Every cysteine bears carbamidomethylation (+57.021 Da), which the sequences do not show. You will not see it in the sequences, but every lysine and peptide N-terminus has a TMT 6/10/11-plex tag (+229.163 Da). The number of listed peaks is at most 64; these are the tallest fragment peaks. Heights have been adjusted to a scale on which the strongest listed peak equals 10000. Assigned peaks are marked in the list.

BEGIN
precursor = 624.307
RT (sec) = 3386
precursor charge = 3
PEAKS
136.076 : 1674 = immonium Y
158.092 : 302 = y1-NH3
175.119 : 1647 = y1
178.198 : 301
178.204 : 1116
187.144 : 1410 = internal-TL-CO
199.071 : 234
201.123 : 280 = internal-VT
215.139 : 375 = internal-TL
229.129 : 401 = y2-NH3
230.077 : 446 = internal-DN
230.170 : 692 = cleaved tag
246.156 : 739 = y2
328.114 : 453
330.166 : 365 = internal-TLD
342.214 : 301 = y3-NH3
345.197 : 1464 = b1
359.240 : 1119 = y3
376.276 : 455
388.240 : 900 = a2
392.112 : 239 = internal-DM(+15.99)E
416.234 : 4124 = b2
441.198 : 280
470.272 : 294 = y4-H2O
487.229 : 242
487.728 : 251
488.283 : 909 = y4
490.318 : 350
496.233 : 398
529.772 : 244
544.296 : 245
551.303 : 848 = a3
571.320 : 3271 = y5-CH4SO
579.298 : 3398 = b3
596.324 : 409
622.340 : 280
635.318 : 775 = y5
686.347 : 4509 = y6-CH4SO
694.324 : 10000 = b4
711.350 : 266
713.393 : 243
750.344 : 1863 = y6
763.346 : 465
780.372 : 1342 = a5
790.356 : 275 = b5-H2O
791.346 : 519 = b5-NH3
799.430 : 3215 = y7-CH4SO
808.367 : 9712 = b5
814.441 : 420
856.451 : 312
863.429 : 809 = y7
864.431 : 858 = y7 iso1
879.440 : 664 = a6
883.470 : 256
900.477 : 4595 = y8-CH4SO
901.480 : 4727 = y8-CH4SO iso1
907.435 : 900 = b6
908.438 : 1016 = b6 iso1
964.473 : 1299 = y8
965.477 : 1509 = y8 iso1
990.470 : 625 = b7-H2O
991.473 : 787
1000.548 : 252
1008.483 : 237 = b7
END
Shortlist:
  DAYDNVTLDM(+15.99)ELAR, confident, 99%
Intensity explained: 90% | Cleavages seen: 13 of 13 | Source protein: Proline dehydrogenase 1, mitochondrial (Prodh, Q9WU79) | Position in protein: 417-430 | Species: Mus musculus | Stretches of unproven order: none

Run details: Origin (species): Mus musculus. Sample conditions: run type: fraction series; material: liver; genotype: Hlcs floxed; time: 24 h fasted; tmt mix: eGFP-injected control and iCre-injected Hlcs liver knockout; fraction: 7. Protease for the digest: trypsin. Mass spectrometer Orbitrap Fusion Lumos, fragmentation HCD.